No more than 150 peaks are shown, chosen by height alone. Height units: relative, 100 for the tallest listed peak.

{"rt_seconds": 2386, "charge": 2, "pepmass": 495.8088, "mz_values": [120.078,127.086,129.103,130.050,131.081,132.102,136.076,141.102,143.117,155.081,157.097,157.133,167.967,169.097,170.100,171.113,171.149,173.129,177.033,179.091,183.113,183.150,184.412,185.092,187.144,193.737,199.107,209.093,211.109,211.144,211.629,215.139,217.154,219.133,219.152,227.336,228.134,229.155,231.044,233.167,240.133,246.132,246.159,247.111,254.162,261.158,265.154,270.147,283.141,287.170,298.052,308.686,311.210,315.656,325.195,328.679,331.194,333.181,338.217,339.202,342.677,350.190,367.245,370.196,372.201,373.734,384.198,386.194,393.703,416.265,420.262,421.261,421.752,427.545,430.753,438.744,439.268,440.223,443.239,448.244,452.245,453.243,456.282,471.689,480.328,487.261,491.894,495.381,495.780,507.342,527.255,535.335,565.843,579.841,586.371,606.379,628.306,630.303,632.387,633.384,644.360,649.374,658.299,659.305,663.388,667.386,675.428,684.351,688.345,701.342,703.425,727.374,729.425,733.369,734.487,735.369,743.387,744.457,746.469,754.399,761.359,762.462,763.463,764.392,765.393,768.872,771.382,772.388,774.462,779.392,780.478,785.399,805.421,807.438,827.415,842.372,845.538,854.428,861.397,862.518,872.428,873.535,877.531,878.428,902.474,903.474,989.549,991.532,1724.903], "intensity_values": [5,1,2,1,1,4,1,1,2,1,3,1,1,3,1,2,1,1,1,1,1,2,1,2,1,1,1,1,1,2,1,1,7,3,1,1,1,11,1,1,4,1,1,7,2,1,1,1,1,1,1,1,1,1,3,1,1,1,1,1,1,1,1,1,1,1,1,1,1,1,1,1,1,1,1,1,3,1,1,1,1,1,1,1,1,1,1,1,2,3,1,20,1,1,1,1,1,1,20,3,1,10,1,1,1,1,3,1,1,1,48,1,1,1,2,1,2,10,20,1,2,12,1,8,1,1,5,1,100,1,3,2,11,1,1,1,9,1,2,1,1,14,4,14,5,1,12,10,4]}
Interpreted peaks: y2 +VV (217.154) | y5 +PAA (456.282) | b2 +RP (254.162) | b3 +A (325.195) | b5 +PL (535.335) | b6 +P (632.387) | b7 +A (703.425) | b8 +A (774.462) | b9 +V (873.535) | a5 (507.342) | a7 (675.428) | a8 (746.469) | a9 (845.538) | int(PA-28) (141.102) | int(AV-28) (143.117) | int(PA) (169.097) | int(AV) (171.113) | int(PL-28) (183.150) | int(PL) (211.144) | int(PAA) (240.133) | int(PAAV) (339.202) | int(PA) 13C (170.100)
Call: RPAPLPAAVV - high
Mods: none
Chemical formula: C46H79N13O11
Monoisotopic mass: 989.6022 Da
Precursor error: +0.9 ppm
Explained intensity: 54%
Cleavages seen: 7 of 9
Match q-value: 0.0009
Protein match: Uncharacterized protein C15orf39 (C15orf39, Q6ZRI6)
Protein positions: 658-667
Taxon: Homo sapiens
Measured neutral mass: 989.603 Da

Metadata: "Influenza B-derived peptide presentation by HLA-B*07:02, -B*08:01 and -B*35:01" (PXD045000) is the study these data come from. The sample under study is from Homo sapiens. The sample: strain: C1R.B*07:02; material: B-lymphoblastoid cells; genotype: transfected with HLA-B*07:02; treatment: uninfected; extract: HLA class I peptides immunopurified with W6/32 antibody; fraction: pool 6. Protease treatment was omitted before the peptides were measured. Instrument of acquisition: Q Exactive.